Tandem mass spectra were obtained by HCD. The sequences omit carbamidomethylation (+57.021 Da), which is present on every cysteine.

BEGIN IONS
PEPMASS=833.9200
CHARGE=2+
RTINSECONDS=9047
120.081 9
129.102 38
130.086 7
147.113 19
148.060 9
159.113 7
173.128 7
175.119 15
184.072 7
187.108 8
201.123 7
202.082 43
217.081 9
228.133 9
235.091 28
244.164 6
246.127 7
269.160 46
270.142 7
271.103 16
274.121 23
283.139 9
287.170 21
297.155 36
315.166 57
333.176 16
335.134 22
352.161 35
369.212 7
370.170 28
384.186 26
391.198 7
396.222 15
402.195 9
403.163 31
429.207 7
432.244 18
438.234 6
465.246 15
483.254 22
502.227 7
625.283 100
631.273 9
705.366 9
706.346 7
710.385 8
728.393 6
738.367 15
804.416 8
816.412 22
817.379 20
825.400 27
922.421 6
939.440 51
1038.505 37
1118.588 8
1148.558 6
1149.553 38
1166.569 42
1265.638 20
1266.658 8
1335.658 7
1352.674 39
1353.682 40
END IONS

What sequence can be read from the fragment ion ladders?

Precursor record: m/z 833.9200 | charge 2+ | neutral mass 1665.825 Da.

y series, C-terminal residue first, counted from water plus a proton (19.018):
y1 148.060: +129.042 = E
y2 235.091: +87.031 = S
y? 625.283: +390.192 = a gap of unknown composition
y? 738.367: +113.084 = L/I
y? 825.400: +87.033 = S
y? 939.440: +114.040 = N
y? 1038.505: +99.065 = V
y? 1166.569: +128.064 = Q
y? 1265.638: +99.069 = V
y? 1352.674: +87.036 = S
Step from the final y ion to the whole peptide (MH+): 314.16 = a mass that would fit K + W

b series, reading in from the N-terminus, initial value a proton (1.007):
b? 202.082: +201.075 = a mass that would fit N + S
b? 315.166: +113.084 = L/I
b? 402.195: +87.029 = S
b? 728.393: +326.198 = a gap of unknown composition

Combined: (201.075 Da)LSVQVNSL(390.192 Da)SE. These steps give only the mass of each gap. Read L as L or I.

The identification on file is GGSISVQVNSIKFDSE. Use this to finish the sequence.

201.075 = GGS (calculated 201.075)
390.192 = KFD (calculated 390.190)
Total: 1665.821 Da calculated, 1665.825 Da from the precursor.

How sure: high
Peak assignments: 148.060 (y1), 235.091 (y2), 625.283 (y5), 738.367 (y6), 825.400 (y7), 939.440 (y8), 1038.505 (y9), 1166.569 (y10), 1265.638 (y11), 1352.674 (y12), 202.082 (b3), 315.166 (b4), 402.195 (b5), 728.393 (b8), 217.081 (y2-H2O), 922.421 (y8-NH3), 1148.558 (y10-H2O), 184.072 (b3-H2O), 297.155 (b4-H2O), 384.186 (b5-H2O), 483.254 (b6-H2O), 710.385 (b8-H2O), 287.170 (a4), 159.113 (internal SV-CO), 173.128 (internal SI-CO), 187.108 (internal SV), 201.123 (internal SI), 228.133 (internal VQ), 391.198 (internal KFD), 429.207 (internal QVNS), 120.081 (immonium F), 1353.682 (y12 isotope)